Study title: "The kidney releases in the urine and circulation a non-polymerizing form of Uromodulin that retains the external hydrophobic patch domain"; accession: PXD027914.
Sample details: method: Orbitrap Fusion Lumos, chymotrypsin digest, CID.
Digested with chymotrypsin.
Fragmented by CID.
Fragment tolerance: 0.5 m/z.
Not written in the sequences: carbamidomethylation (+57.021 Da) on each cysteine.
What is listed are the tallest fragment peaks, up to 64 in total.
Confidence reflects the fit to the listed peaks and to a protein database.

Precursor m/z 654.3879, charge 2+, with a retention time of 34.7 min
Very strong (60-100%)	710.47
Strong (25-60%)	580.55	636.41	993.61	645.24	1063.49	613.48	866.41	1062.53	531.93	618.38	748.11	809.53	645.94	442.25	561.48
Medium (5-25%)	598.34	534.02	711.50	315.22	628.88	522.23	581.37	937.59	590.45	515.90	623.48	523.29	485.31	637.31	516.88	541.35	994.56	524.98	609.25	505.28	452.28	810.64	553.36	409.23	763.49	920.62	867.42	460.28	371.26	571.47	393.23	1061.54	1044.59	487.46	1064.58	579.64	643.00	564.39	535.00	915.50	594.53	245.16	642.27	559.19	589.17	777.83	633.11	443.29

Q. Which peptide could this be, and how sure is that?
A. AGLEQVPKGLPAK (near certain, 99%)

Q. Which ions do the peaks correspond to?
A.
m/z 315.22: y3
m/z 371.26: b4
m/z 485.31: y5
m/z 534.02: y10^2
m/z 590.45: y11^2
m/z 598.34: b6
m/z 613.48: y6
m/z 645.24: precursor-H2O^2
m/z 710.47: y7
m/z 711.50: y7 M+1
m/z 809.53: y8
m/z 810.64: y8 M+1
m/z 937.59: y9
m/z 993.61: b10
m/z 994.56: b10 M+1

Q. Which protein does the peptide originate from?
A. Monocyte differentiation antigen CD14 (CD14, P08571), residues 286 to 298.

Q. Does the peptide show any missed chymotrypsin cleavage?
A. The number of missed sites is 1: after L3.

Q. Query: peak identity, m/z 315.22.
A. Identity of m/z 315.22: y3 - the last 3 residues (PAK), charge 1+.

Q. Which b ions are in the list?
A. b4, b6 and b10.